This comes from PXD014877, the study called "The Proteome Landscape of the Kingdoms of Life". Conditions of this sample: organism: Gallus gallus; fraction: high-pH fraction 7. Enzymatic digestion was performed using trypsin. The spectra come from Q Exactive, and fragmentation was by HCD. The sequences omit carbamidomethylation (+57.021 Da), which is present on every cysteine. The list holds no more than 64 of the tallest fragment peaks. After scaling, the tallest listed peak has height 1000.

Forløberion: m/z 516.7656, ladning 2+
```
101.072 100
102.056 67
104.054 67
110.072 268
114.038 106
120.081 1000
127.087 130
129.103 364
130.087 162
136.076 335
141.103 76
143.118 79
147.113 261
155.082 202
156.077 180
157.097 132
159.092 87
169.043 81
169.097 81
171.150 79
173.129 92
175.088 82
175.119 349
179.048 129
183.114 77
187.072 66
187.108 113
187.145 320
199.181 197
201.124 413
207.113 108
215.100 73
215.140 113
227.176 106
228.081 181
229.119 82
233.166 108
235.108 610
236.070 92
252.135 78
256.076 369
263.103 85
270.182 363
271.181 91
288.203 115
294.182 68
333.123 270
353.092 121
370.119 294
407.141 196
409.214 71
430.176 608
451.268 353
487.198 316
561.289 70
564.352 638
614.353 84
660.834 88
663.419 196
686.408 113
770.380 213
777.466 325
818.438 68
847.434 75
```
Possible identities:
1) GVLLYGPPGC	0.90
Chemical formula: C47H73N11O13S | Theoretical neutral mass: 1031.5110 Da | Mass error: +5.5 ppm | Intensity explained: 22% | Bonds covered: 7 of 9 | Observed mass: 1031.517 Da | Termini: one end was not made by the enzyme | Order taken from the database: G1-V2, L4-Y5
Fragment assignments: {"129.10": "a2", "136.08": "immonium Y", "157.10": "b2", "179.05": "y1", "236.07": "y2", "252.14": "internal GPP", "270.18": "b3", "333.12": "y3", "430.18": "y4", "487.20": "y5"}